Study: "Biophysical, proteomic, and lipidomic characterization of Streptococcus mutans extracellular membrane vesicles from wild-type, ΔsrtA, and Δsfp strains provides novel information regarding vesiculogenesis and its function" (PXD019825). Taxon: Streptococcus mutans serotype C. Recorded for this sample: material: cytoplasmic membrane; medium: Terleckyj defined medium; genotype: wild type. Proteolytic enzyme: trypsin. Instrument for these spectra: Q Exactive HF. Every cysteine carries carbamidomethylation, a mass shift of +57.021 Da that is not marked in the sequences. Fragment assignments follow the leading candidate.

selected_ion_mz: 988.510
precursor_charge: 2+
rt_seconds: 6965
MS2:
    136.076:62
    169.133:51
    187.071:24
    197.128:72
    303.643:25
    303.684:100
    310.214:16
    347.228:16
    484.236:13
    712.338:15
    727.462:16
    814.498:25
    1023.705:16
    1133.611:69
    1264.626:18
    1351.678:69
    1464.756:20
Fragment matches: 169.133: PV-CO internal, 187.071: b2, 197.128: PV internal, 347.228: y3, 712.338: b7, 727.462: y7, 814.498: y8, 1133.611: y11, 1264.626: y12, 1351.678: y13, 1464.756: y14
Candidate sequences:
  GEEPVISMGFDSPLAVLSK, probability 0.90
Modified residues: none | Theoretical neutral mass: 1974.9972 Da | Cleavages seen: 8 of 18 | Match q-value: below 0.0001 | Species: Streptococcus mutans | Precursor neutral mass: 1975.005 Da | Order not fixed by the main ion series: G1-E2, E3-V5, G9-D11, P13-V16, L17-K19